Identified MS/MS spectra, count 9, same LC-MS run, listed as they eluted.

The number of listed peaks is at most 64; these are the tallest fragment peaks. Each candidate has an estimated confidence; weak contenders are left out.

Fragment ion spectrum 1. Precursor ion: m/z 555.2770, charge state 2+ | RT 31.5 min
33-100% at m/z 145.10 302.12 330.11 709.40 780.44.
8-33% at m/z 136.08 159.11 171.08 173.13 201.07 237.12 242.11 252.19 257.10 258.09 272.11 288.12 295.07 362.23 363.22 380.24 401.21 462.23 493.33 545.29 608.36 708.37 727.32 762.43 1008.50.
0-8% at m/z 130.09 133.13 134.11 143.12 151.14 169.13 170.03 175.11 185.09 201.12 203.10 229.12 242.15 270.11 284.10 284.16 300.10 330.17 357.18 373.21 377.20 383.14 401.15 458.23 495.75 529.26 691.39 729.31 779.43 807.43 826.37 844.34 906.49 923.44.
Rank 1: TC[+125.0477]ATDLQTK[+4.0251] (fairly high)
Protein: 3'(2'),5'-bisphosphate nucleotidase 1 (BPNT1, O95861)
Location: 41-49
Observed mass: 1108.539 Da
Assigned peaks: y1-H2O = 133.13 | y1-NH3 = 134.11 | y1 = 151.14 | internal DL-CO = 201.12 | internal DL = 229.12 | internal LQ = 242.15 | y2 = 252.19 | internal ATD-H2O = 270.11 | internal C[+125.0477]A-CO = 272.11 | internal ATD = 288.12 | internal C[+125.0477]A = 300.10 | a2 = 302.12 | b2 = 330.11 | internal TDL = 330.17 | internal DLQ = 357.18 | y3-H2O = 362.23 | y3-NH3 = 363.22 | y3 = 380.24 | b3-H2O = 383.14 | b3 = 401.15 | internal ATDL = 401.21 | internal TDLQ = 458.23 | y4 = 493.33 | y8-H2O(2+) = 495.75 | y5 = 608.36 | y6-H2O = 691.39 | y6 = 709.40 | y7-H2O = 762.43 | y7 = 780.44 | y8 = 1008.50

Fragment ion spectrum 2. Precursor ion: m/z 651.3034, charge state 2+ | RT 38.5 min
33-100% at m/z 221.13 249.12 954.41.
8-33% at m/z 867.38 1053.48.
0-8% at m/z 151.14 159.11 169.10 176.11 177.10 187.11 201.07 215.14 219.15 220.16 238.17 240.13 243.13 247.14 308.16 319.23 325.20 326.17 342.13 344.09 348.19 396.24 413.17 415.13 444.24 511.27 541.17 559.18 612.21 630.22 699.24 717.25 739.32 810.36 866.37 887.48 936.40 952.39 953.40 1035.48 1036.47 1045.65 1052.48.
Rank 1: TFVSGAC[+125.0477]DASSK[+4.0251] (fairly high)
Protein: Guanine nucleotide-binding protein subunit beta-4 (GNB4, Q9HAV0)
Location: 198-209
Observed mass: 1300.592 Da
Assigned peaks: y1 = 151.14 | internal VS-CO = 159.11 | internal VS-H2O = 169.10 | internal VS = 187.11 | internal FV-CO = 219.15 | y2-H2O = 220.16 | a2 = 221.13 | y2 = 238.17 | internal FV = 247.14 | b2 = 249.12 | y3 = 325.20 | internal C[+125.0477]D = 344.09 | b3 = 348.19 | y4 = 396.24 | internal AC[+125.0477]D = 415.13 | y5 = 511.27 | y6 = 739.32 | y7 = 810.36 | y8 = 867.38 | y9-H2O = 936.40 | y9 = 954.41 | y10-H2O = 1035.48 | y10 = 1053.48

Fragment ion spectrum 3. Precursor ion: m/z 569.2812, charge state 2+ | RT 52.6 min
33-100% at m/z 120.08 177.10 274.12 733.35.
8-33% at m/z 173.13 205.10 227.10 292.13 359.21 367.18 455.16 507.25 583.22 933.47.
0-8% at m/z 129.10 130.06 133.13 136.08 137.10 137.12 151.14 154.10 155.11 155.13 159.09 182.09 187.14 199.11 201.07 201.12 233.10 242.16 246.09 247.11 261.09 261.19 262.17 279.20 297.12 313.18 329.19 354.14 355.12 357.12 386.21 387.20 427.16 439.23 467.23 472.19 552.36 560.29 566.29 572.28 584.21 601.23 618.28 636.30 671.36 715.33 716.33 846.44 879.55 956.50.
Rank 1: GFSIPEC[+125.0477]QK[+4.0251] (fairly high)
Protein: Citrate synthase, mitochondrial (CS, O75390)
Location: 95-103
Observed mass: 1136.548 Da
Assigned peaks: imm F = 120.08 | y1-H2O = 133.13 | y1 = 151.14 | internal SI-CO = 173.13 | a2 = 177.10 | internal PE-CO = 199.11 | internal SI = 201.12 | b2 = 205.10 | internal PE = 227.10 | y2-H2O = 261.19 | y2-NH3 = 262.17 | b3-H2O = 274.12 | y2 = 279.20 | b3 = 292.13 | internal C[+125.0477]Q = 357.12 | y5(2+) = 367.18 | b4-H2O = 387.20 | internal PEC[+125.0477] = 455.16 | y3 = 507.25 | internal PEC[+125.0477]Q = 583.22 | y4-H2O = 618.28 | y4 = 636.30 | y5-H2O = 715.33 | y5-NH3 = 716.33 | y5 = 733.35 | y6 = 846.44 | y7 = 933.47

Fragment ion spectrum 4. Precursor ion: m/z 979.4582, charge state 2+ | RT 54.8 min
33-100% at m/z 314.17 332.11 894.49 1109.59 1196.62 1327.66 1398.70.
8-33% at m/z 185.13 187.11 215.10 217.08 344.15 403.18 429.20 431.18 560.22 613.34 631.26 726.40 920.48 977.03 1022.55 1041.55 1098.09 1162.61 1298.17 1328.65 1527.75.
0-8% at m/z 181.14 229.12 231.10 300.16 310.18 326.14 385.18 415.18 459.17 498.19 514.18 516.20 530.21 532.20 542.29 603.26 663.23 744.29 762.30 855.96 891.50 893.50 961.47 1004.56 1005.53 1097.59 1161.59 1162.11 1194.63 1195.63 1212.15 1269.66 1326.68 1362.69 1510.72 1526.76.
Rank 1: TDDVEAMSSQPALALDER[Label:13C(6)15N(4)] (high)
Molecular formula: C73[13C]6H130N18[15N]4O33S
Calculated monoisotopic mass: 1956.8974 Da
Mass error: +2.3 ppm
Protein: Microtubule-associated protein 1B (MAP1B, P46821)
Location: 1478-1495
Observed mass: 1956.902 Da
Assigned peaks: y1 = 185.13 | internal DV-CO = 187.11 | internal DV = 215.10 | b2 = 217.08 | internal VE = 229.12 | internal VEA = 300.16 | y2 = 314.17 | internal DVE-H2O = 326.14 | b3 = 332.11 | internal DVE = 344.15 | a4 = 403.18 | internal DVEA = 415.18 | y3 = 429.20 | b4 = 431.18 | internal DDVE = 459.17 | b5 = 560.22 | a6 = 603.26 | b6 = 631.26 | y6 = 726.40 | b7-H2O = 744.29 | b7 = 762.30 | y8 = 894.49 | y9-NH3 = 1005.53 | y9 = 1022.55 | y10 = 1109.59 | y11 = 1196.62 | y12 = 1327.66 | y13 = 1398.70 | y14-NH3 = 1510.72 | y14 = 1527.75

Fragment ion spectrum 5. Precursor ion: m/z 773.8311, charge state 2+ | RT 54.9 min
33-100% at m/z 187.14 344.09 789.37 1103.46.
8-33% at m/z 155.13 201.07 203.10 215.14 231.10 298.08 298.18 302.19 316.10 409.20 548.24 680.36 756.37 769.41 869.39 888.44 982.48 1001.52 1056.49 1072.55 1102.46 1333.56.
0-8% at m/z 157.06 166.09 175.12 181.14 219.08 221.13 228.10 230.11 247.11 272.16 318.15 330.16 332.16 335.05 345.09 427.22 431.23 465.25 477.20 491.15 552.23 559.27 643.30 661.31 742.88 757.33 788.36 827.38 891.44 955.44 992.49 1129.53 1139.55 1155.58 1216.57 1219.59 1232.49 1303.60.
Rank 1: C[+125.0477]DFTQM[+15.9949]SQYFK[+8.0142] (fairly high)
Protein: DNA topoisomerase 1 (TOP1, P11387)
Location: 300-310
Observed mass: 1545.648 Da
Assigned peaks: y1 = 155.13 | a1 = 201.07 | y2 = 302.19 | a2 = 316.10 | y5-NH3(2+) = 332.16 | b2 = 344.09 | y3 = 465.25 | b3 = 491.15 | y5 = 680.36 | y6 = 827.38 | y7-CH4SO = 891.44 | y7 = 955.44 | y8-CH4SO = 992.49 | y8 = 1056.49 | y9-CH4SO = 1139.55

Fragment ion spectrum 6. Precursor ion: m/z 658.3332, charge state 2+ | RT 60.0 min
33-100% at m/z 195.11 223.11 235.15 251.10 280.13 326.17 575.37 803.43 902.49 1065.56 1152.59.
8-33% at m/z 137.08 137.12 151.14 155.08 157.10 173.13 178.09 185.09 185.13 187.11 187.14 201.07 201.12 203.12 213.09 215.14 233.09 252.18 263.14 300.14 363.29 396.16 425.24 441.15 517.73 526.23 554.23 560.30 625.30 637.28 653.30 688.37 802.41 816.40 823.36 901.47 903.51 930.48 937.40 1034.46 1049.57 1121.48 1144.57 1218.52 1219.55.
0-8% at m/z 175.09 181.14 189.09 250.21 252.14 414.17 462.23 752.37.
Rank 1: YSYVC[+125.0477]PDLVK[+4.0251] (fairly high)
Protein: Actin-related protein 3 (ACTR3, P61158)
Location: 231-240
Observed mass: 1314.652 Da
Assigned peaks: y1 = 151.14 | a2 = 223.11 | b2-H2O = 233.09 | y2 = 250.21 | b2 = 251.10 | internal PDL = 326.17 | y3 = 363.29 | b3-H2O = 396.16 | b3 = 414.17 | internal PDLV = 425.24 | internal C[+125.0477]PD = 441.15 | internal C[+125.0477]PDL = 554.23 | y5 = 575.37 | y6 = 803.43 | y7 = 902.49 | y8 = 1065.56 | y9 = 1152.59

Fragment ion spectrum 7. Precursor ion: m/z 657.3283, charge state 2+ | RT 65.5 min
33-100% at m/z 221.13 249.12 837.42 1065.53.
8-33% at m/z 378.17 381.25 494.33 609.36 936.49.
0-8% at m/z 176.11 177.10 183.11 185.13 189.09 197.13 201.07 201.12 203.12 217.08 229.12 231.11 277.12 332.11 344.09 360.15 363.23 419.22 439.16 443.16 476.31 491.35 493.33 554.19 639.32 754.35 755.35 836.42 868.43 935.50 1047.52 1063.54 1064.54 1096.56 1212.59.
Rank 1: TFEVC[+125.0477]DLPVR[+10.0083] (fairly high)
Protein: Coatomer subunit beta' (COPB2, P35606)
Location: 52-61
Observed mass: 1312.642 Da
Assigned peaks: y1 = 185.13 | internal PV = 197.13 | internal EV-CO = 201.12 | a2 = 221.13 | internal EV = 229.12 | b2-H2O = 231.11 | b2 = 249.12 | internal FE = 277.12 | internal C[+125.0477]D = 344.09 | b3-H2O = 360.15 | b3 = 378.17 | y3 = 381.25 | y6(2+) = 419.22 | internal VC[+125.0477]D = 443.16 | y4 = 494.33 | y5 = 609.36 | y6 = 837.42 | y7 = 936.49 | y8-H2O = 1047.52 | y8 = 1065.53 | y9 = 1212.59

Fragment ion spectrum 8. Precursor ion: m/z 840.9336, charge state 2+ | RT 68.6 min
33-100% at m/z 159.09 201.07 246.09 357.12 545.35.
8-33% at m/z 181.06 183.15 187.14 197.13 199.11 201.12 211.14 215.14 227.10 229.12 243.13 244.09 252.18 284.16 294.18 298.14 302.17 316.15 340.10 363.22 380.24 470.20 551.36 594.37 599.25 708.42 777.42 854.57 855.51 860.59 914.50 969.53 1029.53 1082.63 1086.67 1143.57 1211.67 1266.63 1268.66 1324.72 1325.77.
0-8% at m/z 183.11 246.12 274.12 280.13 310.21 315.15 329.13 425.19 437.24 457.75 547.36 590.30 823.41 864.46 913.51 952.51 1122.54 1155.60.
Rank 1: C[+125.0477]QLEINFNTLQTK[+4.0251] (fairly high)
Observed mass: 1679.853 Da
Assigned peaks: a1 = 201.07 | y2 = 252.18 | a2 = 329.13 | b2-NH3 = 340.10 | b2 = 357.12 | y3-NH3 = 363.22 | y3 = 380.24 | b3 = 470.20 | y5 = 594.37 | b4 = 599.25 | y6 = 708.42 | y8-NH3 = 952.51 | y8 = 969.53 | y9 = 1082.63 | y10 = 1211.67 | y11 = 1324.72

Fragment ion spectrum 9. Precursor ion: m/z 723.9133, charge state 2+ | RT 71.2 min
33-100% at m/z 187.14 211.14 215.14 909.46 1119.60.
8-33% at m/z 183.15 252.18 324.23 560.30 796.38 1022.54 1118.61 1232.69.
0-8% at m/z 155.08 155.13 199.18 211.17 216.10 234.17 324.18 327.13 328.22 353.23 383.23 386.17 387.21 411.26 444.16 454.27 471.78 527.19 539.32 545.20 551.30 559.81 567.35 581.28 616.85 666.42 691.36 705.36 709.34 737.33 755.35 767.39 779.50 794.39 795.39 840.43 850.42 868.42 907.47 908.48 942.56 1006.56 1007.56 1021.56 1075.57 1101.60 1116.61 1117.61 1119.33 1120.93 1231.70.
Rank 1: TIIPLISQC[+125.0477]TPK[+8.0142] (fairly high)
Protein: Malate dehydrogenase, mitochondrial (MDH2, P40926)
Location: 204-215
Observed mass: 1445.812 Da
Assigned peaks: y1 = 155.13 | internal IP-CO = 183.15 | a2 = 187.14 | internal IP = 211.14 | b2 = 215.14 | internal SQ = 216.10 | y2-H2O = 234.17 | y2 = 252.18 | internal IIP = 324.23 | b3 = 328.22 | y3 = 353.23 | internal PLIS = 411.26 | internal SQC[+125.0477] = 444.16 | internal SQC[+125.0477]T = 545.20 | y9-H2O(2+) = 551.30 | y9(2+) = 560.30 | y4 = 581.28 | y10(2+) = 616.85 | y5 = 709.34 | y6 = 796.38 | y7 = 909.46 | y8 = 1022.54 | y9-H2O = 1101.60 | y9 = 1119.60 | y10 = 1232.69

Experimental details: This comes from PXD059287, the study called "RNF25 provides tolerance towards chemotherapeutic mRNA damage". Species: Homo sapiens. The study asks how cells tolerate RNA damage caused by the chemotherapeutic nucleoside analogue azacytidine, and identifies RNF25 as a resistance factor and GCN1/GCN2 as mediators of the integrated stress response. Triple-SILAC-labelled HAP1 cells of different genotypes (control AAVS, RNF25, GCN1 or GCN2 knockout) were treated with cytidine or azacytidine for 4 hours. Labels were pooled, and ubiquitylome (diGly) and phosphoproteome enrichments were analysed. Conditions of this sample: strain: HAP1; material: cells; dose: 5 µM; time: 4 hours; extract: diGly (ubiquitin remnant) peptide enrichment. Enzyme used for proteolysis: trypsin. Fragmentation: HCD; instrument: Q Exactive Plus.